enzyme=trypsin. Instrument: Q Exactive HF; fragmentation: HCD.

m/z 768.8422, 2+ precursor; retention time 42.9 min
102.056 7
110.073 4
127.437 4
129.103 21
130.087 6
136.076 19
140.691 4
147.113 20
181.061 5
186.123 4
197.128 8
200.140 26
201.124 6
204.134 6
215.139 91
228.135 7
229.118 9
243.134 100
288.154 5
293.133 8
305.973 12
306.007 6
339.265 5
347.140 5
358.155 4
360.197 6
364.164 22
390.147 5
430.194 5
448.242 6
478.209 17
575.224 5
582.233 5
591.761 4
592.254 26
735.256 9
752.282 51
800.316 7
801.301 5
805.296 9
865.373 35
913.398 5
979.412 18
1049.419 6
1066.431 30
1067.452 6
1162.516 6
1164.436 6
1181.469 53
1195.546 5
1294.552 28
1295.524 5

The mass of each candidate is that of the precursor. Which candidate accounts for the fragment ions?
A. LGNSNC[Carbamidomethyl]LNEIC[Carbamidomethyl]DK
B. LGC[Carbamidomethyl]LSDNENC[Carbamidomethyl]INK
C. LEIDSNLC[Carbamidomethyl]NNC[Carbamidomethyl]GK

C. Matched b and y ions stand at 1 for A, 1 for B and 12 for C.

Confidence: very strong, 99%
Fragment assignments: 243.134 is b(2)+, 215.139 is a(2)+, 1181.469 is y(10)+, 752.282 is y(6)+, 865.373 is y(7)+, 1066.431 is y(9)+, 1294.552 is y(11)+, 592.254 is y(5)+, 200.140 is int(NL-CO), 364.164 is y(3)+, 129.103 is y(1)-H2O+, 147.113 is y(1)+, 979.412 is y(8)+, 478.209 is y(4)+, 735.256 is y(6)-NH3+, 229.118 is int(ID), 228.135 is int(NL), 102.056 is imm. E, 1164.436 is y(10)-NH3+, 130.087 is y(1)-NH3+, 1049.419 is y(9)-NH3+, 204.134 is y(2)+, 201.124 is int(ID-CO), 575.224 is y(5)-NH3+, 430.194 is int(IDSN), 347.140 is y(3)-NH3+, 582.233 is y(10)-H2O++, 186.123 is y(2)-H2O+